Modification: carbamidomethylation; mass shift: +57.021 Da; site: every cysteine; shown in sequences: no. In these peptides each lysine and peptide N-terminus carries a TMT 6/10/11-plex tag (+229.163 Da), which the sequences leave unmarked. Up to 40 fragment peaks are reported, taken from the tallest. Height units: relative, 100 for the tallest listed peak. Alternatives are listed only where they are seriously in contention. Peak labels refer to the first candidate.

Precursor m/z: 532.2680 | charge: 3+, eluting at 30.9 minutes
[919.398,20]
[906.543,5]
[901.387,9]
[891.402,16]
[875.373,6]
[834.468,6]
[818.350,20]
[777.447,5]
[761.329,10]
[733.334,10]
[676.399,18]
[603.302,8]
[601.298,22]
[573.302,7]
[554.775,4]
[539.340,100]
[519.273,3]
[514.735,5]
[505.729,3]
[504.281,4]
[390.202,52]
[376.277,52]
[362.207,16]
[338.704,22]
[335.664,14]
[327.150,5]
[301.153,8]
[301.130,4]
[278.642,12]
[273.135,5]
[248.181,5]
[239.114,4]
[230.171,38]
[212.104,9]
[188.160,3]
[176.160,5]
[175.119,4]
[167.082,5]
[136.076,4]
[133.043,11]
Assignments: 376.277: y(1) +K, 539.340: y(2) +Y, 676.399: y(3) +H, 338.704: y(3)²⁺, 777.447: y(4) +T, 834.468: y(5) +G, 554.775: y(7)²⁺ +NC, 603.302: y(8)²⁺ +P, 390.202: b(1) +C, 601.298: b(3) +PN, 761.329: b(4) +C, 818.350: b(5) +G, 919.398: b(6) +T, 901.387: b(6)-H2O, 362.207: a(1), 573.302: a(3), 733.334: a(4), 891.402: a(6), 212.104: internal PN, 239.114: internal TH, 273.135: internal HY-CO, 301.130: internal HY, 133.043: immonium C(cam), 136.076: immonium Y, 230.171: whole tag
Leading candidate: CPNCGTHYK, confident, 99%
Modified residues: only the fixed ones
Monoisotopic mass: 1593.7798 Da
Error: +1.5 ppm
Backbone bonds with an ion: 8 of 8
Measured neutral mass: 1593.782 Da
Residues the ladder does not order: none

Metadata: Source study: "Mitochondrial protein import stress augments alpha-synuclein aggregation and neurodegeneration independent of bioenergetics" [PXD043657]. The biological source of the sample is Mus musculus. Recorded for this sample: material: spinal cord, Triton X-100 insoluble fraction; extract: 0.5% Triton X-100 insoluble fraction. Peptides were produced with trypsin as the protease. Spectra from Orbitrap Fusion Lumos.